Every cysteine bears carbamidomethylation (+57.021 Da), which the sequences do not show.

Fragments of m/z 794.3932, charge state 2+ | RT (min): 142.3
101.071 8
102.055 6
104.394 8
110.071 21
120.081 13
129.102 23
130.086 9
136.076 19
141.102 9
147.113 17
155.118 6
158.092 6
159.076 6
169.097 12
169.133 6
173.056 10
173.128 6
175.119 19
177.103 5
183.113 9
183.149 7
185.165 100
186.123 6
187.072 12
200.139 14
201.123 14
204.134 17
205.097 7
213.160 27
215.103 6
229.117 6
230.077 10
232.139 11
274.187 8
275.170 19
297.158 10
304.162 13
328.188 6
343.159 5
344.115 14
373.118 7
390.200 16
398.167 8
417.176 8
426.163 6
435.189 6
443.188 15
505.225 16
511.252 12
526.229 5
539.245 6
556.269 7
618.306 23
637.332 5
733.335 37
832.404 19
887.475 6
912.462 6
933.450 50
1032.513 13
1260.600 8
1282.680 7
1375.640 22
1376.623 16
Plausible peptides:
- LVDGGNVTVDLDDAGK	0.99
Mods: none
Chemical formula: C66H110N18O27
Mass error: -4.4 ppm
Precursor neutral mass: 1586.772 Da
Order taken from the database: L1-V2, G4-N6
Labelled peaks:
101.071 8 ?
102.055 6 ?
104.394 8 ?
110.071 21 ?
120.081 13 ?
129.102 23 y1-H2O
130.086 9 y1-NH3
136.076 19 ?
141.102 9 ?
147.113 17 y1
155.118 6 ?
158.092 6 ?
159.076 6 int. DA-CO
169.097 12 ?
169.133 6 ?
173.056 10 int. DG
173.128 6 int. VT-CO
175.119 19 ?
177.103 5 ?
183.113 9 int. VT-H2O
183.149 7 ?
185.165 100 a2
186.123 6 y2-H2O
187.072 12 int. DA
200.139 14 ?
201.123 14 int. VT
204.134 17 y2
205.097 7 ?
213.160 27 b2
215.103 6 int. VD
229.117 6 int. DL
230.077 10 int. DGG
232.139 11 ?
274.187 8 ?
275.170 19 y3
297.158 10 ?
304.162 13 ?
328.188 6 b3
343.159 5 ?
344.115 14 ?
373.118 7 ?
390.200 16 y4
398.167 8 ?
417.176 8 ?
426.163 6 ?
435.189 6 ?
443.188 15 ?
505.225 16 y5
511.252 12 ?
526.229 5 ?
539.245 6 b6-NH3
556.269 7 b6
618.306 23 y6
637.332 5 b7-H2O
733.335 37 y7
832.404 19 y8
887.475 6 ?
912.462 6 ?
933.450 50 y9
1032.513 13 y10
1260.600 8 y13
1282.680 7 ?
1375.640 22 y14
1376.623 16 ?

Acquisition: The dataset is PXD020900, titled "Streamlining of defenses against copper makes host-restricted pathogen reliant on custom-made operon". Sample origin: Bordetella bronchiseptica. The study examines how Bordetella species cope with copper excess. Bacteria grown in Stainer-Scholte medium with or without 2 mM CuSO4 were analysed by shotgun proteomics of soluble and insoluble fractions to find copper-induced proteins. enzyme=trypsin. The measurements were made on Q Exactive.